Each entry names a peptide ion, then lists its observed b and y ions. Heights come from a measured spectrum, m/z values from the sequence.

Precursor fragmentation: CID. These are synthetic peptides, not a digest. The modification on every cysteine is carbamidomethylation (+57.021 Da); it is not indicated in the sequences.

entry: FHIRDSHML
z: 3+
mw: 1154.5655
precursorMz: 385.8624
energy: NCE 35
        n  Peak m/z intensity Annotation
---------------------------------------
        1   132.102         9      y(1)
        2   199.613         2    b(3)++
        3   263.142        13      y(2)
        4   277.664         2    b(4)++
        5   285.135        24      b(2)
        6   335.177         4    b(5)++
        7   378.693         2    b(6)++
        8   379.684        13    y(6)++
        9   398.219         1      b(3)
       10   436.226        61    y(7)++
       11   447.222       100    b(7)++
       12   487.233         2      y(4)
       13   504.756        33    y(8)++
       14   512.743        33    b(8)++
       15   669.347         3      b(5)
       16   893.438         1      b(7)

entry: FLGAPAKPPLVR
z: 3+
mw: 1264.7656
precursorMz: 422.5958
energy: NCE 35
        n  Peak m/z intensity Annotation
---------------------------------------
        1   261.160        19      b(2)
        2   291.192         5    y(5)++
        3   318.181         2      b(3)
        4   389.218         5      b(4)
        5   439.285        17    y(8)++
        6   440.258        12    b(9)++
        7   474.803         2    y(9)++
        8   503.314       100   y(10)++
        9   559.856         5   y(11)++
       10   581.377         4      y(5)

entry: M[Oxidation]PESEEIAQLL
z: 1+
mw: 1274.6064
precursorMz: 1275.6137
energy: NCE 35
        n  Peak m/z intensity Annotation
---------------------------------------
        1   374.138         6      b(3)
        2   444.282        12      y(4)
        3   461.170         6      b(4)
        4   557.366         3      y(5)
        5   590.213         8      b(5)
        6   686.408        33      y(6)
        7   719.255        34      b(6)
        8   815.451        27      y(7)
        9   832.339        84      b(7)
       10   902.483        11      y(8)
       11   903.376        75      b(8)
       12  1031.435        89      b(9)
       13  1128.578        50     y(10)
       14  1144.519       100     b(10)